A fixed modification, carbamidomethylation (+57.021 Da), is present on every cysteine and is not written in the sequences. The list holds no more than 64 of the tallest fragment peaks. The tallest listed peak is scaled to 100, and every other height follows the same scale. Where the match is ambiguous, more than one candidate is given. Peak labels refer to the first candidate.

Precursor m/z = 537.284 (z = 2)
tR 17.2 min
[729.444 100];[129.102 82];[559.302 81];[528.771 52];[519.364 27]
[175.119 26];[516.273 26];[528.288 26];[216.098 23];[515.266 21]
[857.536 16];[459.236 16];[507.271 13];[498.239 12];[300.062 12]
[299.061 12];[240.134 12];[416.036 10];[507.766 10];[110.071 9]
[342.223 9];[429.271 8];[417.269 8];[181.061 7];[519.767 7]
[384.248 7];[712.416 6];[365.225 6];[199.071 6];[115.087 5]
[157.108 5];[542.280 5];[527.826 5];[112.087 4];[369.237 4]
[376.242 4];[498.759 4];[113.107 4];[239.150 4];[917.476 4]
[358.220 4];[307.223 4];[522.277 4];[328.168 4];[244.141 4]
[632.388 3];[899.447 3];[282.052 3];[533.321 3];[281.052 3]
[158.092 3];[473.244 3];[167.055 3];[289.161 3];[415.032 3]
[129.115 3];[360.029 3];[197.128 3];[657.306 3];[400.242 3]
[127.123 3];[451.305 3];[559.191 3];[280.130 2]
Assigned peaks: {"y1": 175.119, "y5": 559.302, "y8++": 459.236, "b2": 244.141, "b3": 400.242, "b4": 515.266, "b8": 899.447, "y1-H2O": 157.108, "y1-NH3": 158.092, "y5-NH3": 542.280, "y6-NH3": 657.306, "b4-NH3": 498.239, "a1": 129.115, "precursor-NH3++": 528.771, "immonium R-NH3": 112.087}
Putative peptide: RSRDPGMVR, probability 0.98
Mods: none
Elemental formula: C42H76N18O13S
Bonds covered: 5 of 8
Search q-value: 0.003
Species: Homo sapiens
Measured neutral mass: 1072.553 Da
Order not shown by the fragments: P5-V8

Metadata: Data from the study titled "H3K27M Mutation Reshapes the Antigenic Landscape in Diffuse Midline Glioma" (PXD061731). The origin of the sample is Homo sapiens. Recorded for this sample: strain: BT245; material: cells; genotype: H3K27M knockout (mutant H3F3A allele disrupted); health: diffuse midline glioma, H3K27-altered; treatment: untreated; medium: tumour stem medium; extract: HLA class I immunoprecipitation (W6/32). Proteolytic digestion was not part of the sample preparation. Spectra were acquired by HCD fragmentation; the instrument was Orbitrap Exploris 480.